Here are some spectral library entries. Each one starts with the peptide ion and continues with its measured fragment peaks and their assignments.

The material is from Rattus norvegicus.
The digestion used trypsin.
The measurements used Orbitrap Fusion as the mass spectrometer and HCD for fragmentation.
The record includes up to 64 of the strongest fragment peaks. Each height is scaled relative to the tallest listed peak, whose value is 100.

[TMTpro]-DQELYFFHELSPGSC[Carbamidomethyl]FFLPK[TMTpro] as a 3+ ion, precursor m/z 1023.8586
120.0808 | 16 imm. F
136.0757 | 10 imm. Y
173.5003 | 20
230.1700 | 11
233.1800 | 3
242.1134 | 4 int SPG
249.0982 | 4 int HE-H2O
257.1395 | 4 int FH-CO
267.1086 | 10 int HE
285.1343 | 5 int FH
305.2143 | 12 intact tag
388.2879 | 5
395.7173 | 5
402.1441 | 4 int PGSC[Carbamidomethyl]
404.2822 | 4
408.7301 | 6
414.1772 | 4 int FHE
418.2377 | 4
418.2982 | 5
420.2412 | 11 b1
449.2143 | 4
451.3197 | 31 y1
455.1751 | 3 int C[Carbamidomethyl]FF
472.7590 | 7
477.2485 | 8
481.7647 | 6
482.2662 | 6
521.2169 | 4
531.2988 | 14
531.8004 | 16
547.3707 | 3
548.2994 | 4 b2
548.3723 | 100 y2
549.2128 | 4 int PGSC[Carbamidomethyl]F
550.7822 | 4
552.3670 | 8
580.8329 | 8
651.4355 | 4
661.4563 | 13 y3
668.2854 | 4
677.3420 | 16 b3
679.3499 | 5
692.8458 | 11 b8^2
696.2802 | 5 int PGSC[Carbamidomethyl]FF
743.3696 | 7
757.3671 | 24 b9^2
781.3702 | 4
790.4257 | 26 b4
808.5240 | 3 y4
813.9094 | 7 b10^2
848.4198 | 6 b11-H2O^2
857.4243 | 6 b11^2
953.4884 | 28 b5
962.5206 | 4
963.5218 | 4
1061.5892 | 4
1062.5945 | 5
1100.5566 | 22 b6
1161.6583 | 4
1205.5662 | 3
1247.6249 | 17 b7
1291.7433 | 4
1292.7444 | 6
1357.7310 | 4
Confidence: secure, 99%

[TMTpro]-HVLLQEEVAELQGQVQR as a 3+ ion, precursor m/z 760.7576
120.0808 | 8
175.1190 | 28 y1
186.0873 | 9 int QG
201.0869 | 7 int AE
207.6428 | 6
221.6402 | 16 b1^2
225.1232 | 5
230.1701 | 6
241.0818 | 11 int EE-H2O
242.1498 | 20 int LQ
257.1770 | 6
258.1084 | 13 int QE
259.0923 | 7 int EE
271.1744 | 48 b2^2
286.1508 | 8 y2-NH3
297.1193 | 8
303.1775 | 12 y2
305.2144 | 10 intact tag
313.7189 | 16
327.7164 | 58 b3^2
369.1403 | 8 int QEE-H2O
370.1243 | 6
371.1925 | 5 int LQE
384.2584 | 31 b4^2
387.1510 | 11 int QEE
392.7717 | 9
402.2458 | 9 y3
414.2783 | 15 a1
420.2411 | 5
434.2903 | 5
434.7915 | 6
442.2731 | 100 b1
448.2876 | 32 b5^2
451.3197 | 11
499.3130 | 6
512.8088 | 36 b6^2
513.3104 | 40 b6^2 M+1
513.3464 | 9 a2
541.3416 | 75 b2
548.3723 | 7
568.8174 | 6 b7-NH3^2
577.3300 | 42 b7^2
577.8317 | 47 b7^2 M+1
587.3254 | 36 y5
626.4302 | 5 a3
626.8642 | 6 b8^2
627.3654 | 8 b8^2 M+1
654.4253 | 61 b3
696.3887 | 7
698.3577 | 7 y6-NH3
715.3840 | 27 y6
767.5090 | 34 b4
828.4681 | 20 y7
895.5672 | 9 b5
957.5098 | 21 y8
958.5125 | 22 y8 M+1
969.4374 | 7
1028.5465 | 36 y9
1029.5493 | 37 y9 M+1
1127.6147 | 13 y10
1128.6178 | 21
1256.6567 | 6 y11
1257.6598 | 13
1386.7021 | 10
Confidence: secure, 99%